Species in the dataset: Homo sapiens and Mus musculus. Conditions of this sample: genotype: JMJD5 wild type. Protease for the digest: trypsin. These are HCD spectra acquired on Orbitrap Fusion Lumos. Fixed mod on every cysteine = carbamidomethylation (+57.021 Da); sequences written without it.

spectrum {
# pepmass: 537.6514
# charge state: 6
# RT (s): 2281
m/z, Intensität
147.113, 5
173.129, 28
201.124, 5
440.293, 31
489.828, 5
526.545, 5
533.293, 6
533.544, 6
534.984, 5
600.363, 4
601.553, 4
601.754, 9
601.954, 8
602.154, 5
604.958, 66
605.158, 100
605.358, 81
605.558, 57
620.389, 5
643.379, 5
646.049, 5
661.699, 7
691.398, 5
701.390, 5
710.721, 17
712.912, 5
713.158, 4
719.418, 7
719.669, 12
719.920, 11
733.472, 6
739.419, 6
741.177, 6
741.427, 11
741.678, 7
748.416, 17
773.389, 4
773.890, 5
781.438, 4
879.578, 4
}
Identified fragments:
ion	m/z
y8^2	440.29
a2	173.13
b18^3	748.42
b17^3	710.72
b16^3	661.70
y1	147.11
internal-PGRPVI	620.39
b2	201.12
y16^3	646.05
y9^2	489.83
b11^2	643.38
y15^3	600.36
y8	879.58
b19^3	781.44
Possible identities:
1) TVPRLHRPSLQHFREQFLVPGRPVILK, fairly high
PTMs: none | Elemental formula: C149H242N46O34 | Calculated mass: 3219.8622 Da | Precursor mass error: +0.8 ppm | Backbone bonds with an ion: 8 of 26 | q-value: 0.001 | From protein: Bifunctional peptidase and arginyl-hydroxylase JMJD5 (KDM8, Q8N371) | Position in protein: 183-209 | Organism: Homo sapiens | Measured neutral mass: 3219.865 Da | Order taken from the database: T1-V2, P3-Q11, F13-Q16, P20-L26